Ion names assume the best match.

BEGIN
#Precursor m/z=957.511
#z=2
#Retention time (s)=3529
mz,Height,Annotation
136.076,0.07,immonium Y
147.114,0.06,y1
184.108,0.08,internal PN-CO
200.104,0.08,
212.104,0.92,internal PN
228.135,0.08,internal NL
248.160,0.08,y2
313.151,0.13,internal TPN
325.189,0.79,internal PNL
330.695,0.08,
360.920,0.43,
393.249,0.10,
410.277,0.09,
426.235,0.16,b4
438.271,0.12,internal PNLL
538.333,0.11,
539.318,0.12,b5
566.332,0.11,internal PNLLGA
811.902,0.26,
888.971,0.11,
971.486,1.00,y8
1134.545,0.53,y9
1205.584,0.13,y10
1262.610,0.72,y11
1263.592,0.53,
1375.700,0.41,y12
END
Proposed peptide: ITPNLLGAYPNTYTFTK
Probability correct: 0.99
Mods: none
Monoisotopic mass: 1912.9935 Da
Share of listed intensity explained: 75%
Backbone bonds with an ion: 8 of 16
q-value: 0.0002
Organism: Dictyostelium discoideum
Order not shown by the fragments: I1-N4, P10-F15

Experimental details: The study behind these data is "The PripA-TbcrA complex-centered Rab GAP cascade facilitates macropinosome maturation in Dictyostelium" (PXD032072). Sample from Dictyostelium discoideum. Protein digestion was performed with trypsin. The instrument in this experiment was Q Exactive; ions were fragmented by HCD.